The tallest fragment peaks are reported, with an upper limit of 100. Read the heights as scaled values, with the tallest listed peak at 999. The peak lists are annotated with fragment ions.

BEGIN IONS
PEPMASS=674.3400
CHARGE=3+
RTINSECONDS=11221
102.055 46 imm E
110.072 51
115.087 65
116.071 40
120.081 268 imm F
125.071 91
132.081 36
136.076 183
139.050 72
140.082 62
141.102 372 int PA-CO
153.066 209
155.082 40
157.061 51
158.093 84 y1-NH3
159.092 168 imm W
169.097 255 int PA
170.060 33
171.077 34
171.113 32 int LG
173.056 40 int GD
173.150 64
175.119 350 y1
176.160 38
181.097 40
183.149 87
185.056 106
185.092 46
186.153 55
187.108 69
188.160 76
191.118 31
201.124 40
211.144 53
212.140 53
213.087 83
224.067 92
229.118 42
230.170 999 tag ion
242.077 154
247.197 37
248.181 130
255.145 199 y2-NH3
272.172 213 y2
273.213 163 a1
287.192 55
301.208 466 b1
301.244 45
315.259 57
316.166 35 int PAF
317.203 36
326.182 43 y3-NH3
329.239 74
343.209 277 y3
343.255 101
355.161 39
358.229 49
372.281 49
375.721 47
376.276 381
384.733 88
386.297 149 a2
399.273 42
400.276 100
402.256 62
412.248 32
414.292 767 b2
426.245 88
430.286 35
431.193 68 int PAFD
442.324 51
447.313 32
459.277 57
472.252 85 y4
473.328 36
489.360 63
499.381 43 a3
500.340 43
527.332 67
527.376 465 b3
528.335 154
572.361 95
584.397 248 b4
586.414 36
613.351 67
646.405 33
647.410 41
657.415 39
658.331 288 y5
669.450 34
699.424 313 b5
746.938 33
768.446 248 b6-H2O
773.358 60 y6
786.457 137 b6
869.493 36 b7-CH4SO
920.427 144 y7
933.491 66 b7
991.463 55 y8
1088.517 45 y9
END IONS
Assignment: [TMT6plex]-AILGDSM[Oxidation]PAFDWEAPR, probability 99%
Formula: C88[13C]4H138N21[15N]O27S | Calculated mass: 2019.9927 Da | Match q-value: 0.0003 | Protein's organism: Emiliania huxleyi | Observed mass: 2019.998 Da

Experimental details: Sample from Emiliania huxleyi. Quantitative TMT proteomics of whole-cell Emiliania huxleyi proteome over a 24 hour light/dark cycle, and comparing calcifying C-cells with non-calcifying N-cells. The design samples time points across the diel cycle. Digestion was done with trypsin. Peptides were fragmented with HCD and the spectra were recorded on Q Exactive HF.